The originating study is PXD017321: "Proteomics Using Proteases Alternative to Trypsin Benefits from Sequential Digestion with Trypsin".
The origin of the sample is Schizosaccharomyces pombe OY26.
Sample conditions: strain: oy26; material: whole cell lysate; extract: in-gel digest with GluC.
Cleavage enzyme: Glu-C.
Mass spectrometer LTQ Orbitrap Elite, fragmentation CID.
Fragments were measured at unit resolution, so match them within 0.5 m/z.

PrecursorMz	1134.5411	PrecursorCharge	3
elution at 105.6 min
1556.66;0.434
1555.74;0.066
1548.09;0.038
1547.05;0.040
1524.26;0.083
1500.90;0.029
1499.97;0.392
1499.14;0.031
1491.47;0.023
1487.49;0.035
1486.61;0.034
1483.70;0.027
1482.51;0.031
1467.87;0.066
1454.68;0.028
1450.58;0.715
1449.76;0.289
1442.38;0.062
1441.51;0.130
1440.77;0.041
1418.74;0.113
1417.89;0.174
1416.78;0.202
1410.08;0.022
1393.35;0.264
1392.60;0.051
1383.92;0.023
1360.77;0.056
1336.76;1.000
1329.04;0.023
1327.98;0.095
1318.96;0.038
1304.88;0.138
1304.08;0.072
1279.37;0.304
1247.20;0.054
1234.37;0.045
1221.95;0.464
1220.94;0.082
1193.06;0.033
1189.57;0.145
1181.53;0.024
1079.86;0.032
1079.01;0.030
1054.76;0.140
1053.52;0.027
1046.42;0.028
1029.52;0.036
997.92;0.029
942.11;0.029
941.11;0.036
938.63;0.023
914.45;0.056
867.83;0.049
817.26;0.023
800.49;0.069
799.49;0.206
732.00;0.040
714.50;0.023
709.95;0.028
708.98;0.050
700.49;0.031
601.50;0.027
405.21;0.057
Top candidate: YQLVNIDDGYLNLM(ox)TTDGTTKDDVRLPEGE 0.99
Monoisotopic mass: 3400.5980 Da
Precursor mass error: +1.0 ppm
Intensity explained: 26%
Bond coverage: 13 of 29
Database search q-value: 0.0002
Precursor neutral mass: 3400.601 Da
Fragment ions: 405.21 -> b3; 700.49 -> y6; 708.98 -> y13²⁺; 714.50 -> b6-NH3; 799.49 -> y7; 800.49 -> y7 isotope; 914.45 -> y8; 941.11 -> y17²⁺; 1029.52 -> y9; 1054.76 -> y19²⁺; 1181.53 -> b10; 1220.94 -> y22²⁺; 1327.98 -> y24-NH3²⁺; 1392.60 -> y25²⁺; 1416.78 -> y13; 1417.89 -> y13 isotope; 1441.51 -> y26-NH3²⁺; 1449.76 -> y26²⁺; 1555.74 -> y28²⁺